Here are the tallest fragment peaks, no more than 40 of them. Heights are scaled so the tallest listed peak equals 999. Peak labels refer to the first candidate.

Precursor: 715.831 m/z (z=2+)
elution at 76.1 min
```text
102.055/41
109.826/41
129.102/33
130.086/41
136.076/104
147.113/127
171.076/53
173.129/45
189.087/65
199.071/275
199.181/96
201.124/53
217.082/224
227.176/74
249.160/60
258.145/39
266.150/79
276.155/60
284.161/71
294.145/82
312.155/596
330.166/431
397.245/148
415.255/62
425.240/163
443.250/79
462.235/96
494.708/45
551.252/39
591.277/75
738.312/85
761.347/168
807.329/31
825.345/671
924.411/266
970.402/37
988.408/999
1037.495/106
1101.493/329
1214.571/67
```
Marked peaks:
| m/z | ion |
|---|---|
| 147.11 | y1 +K |
| 276.16 | y2 +E |
| 462.24 | y3 +W |
| 591.28 | y4 +E |
| 738.31 | y5 +M[Oxidation] |
| 825.35 | y6 +S |
| 988.41 | y7 +Y |
| 494.71 | y7(2+) |
| 1101.49 | y8 +L |
| 551.25 | y8(2+) |
| 1214.57 | y9 +L |
| 217.08 | b2 +ES |
| 330.17 | b3 +L |
| 443.25 | b4 +L |
| 129.10 | y1-H2O |
| 130.09 | y1-NH3 |
| 258.15 | y2-H2O |
| 761.35 | y6-CH4SO |
| 807.33 | y6-H2O |
| 924.41 | y7-CH4SO |
| 970.40 | y7-H2O |
| 1037.50 | y8-CH4SO |
| 199.07 | b2-H2O |
| 312.16 | b3-H2O |
| 425.24 | b4-H2O |
| 102.06 | a1 |
| 189.09 | a2 |
| 415.26 | a4 |
| 173.13 | SL-CO internal |
| 199.18 | LL-CO internal |
| 201.12 | SL internal |
| 227.18 | LL internal |
| 136.08 | immonium Y |
Sequences that fit: {"ESLLYSM[Oxidation]EWEK": "very high"}
Modifications: oxidation on M7
Monoisotopic mass: 1429.6435 Da
Share of listed intensity explained: 91%
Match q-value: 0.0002
Neutral mass: 1429.647 Da
Stretches of unproven order: E1-S2

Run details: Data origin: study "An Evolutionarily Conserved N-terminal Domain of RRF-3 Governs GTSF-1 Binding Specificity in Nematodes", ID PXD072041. Species listed for the study: Caenorhabditis briggsae and Pristionchus pacificus. Experimental condition: material: whole animals (gravid adults); genotype: wild type; treatment: IgG control (rabbit IgG); time: adult; extract: immunoprecipitation. The protease here was trypsin. The mass spectrometer used was Q Exactive Plus, with HCD as the fragmentation method.